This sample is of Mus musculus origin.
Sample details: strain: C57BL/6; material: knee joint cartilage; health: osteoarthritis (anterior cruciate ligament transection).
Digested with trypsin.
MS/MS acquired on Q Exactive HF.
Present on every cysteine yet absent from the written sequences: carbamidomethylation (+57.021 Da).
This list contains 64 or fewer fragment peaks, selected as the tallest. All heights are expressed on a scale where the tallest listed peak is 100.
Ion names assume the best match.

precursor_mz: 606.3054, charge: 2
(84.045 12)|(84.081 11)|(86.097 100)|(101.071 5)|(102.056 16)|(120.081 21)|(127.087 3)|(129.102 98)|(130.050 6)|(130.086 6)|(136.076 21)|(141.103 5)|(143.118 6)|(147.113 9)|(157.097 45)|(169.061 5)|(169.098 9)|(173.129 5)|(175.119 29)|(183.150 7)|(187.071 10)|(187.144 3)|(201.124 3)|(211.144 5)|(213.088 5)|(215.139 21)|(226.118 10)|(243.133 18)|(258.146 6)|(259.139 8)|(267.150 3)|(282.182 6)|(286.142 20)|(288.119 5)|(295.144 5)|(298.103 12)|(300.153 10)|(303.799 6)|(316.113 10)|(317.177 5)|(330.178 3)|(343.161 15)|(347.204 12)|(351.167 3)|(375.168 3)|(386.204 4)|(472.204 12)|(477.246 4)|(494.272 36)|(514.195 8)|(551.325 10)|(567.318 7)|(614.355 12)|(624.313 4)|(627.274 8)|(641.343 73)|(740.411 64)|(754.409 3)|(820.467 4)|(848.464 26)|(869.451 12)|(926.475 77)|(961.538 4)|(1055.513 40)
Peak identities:
* 175.119 = y1
* 347.204 = y3
* 494.272 = y4
* 641.343 = y5
* 740.411 = y6
* 869.451 = y7
* 926.475 = y8
* 1055.513 = y9
* 157.097 = b1
* 286.142 = b2
* 343.161 = b3
* 472.204 = b4
* 259.139 = y2-NH3
* 330.178 = y3-NH3
* 477.246 = y4-NH3
* 624.313 = y5-NH3
* 129.102 = a1
* 258.146 = a2
* 169.061 = EG-H2O internal
* 187.071 = EG internal
* 267.150 = FF-CO internal
* 295.144 = FF internal
* 298.103 = EGE-H2O internal
* 316.113 = EGE internal
* 84.045 = imm E-H2O
* 86.097 = imm L/I
* 102.056 = imm E
* 120.081 = imm F
Possible sequences:
1) (carb)-LEGEVFFATR 90%
Mods: carbamylation on the N-terminus | Formula: C55H82N14O17 | Theoretical neutral mass: 1210.5982 Da | Precursor error: -1.6 ppm | Matched intensity: 73% | Cleavages seen: 8 of 9 | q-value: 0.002 | Source protein: Aggrecan core protein (Acan, Q61282) | Location: 585-594 | Precursor neutral mass: 1210.596 Da | Residues whose order the peaks leave open: A8-T9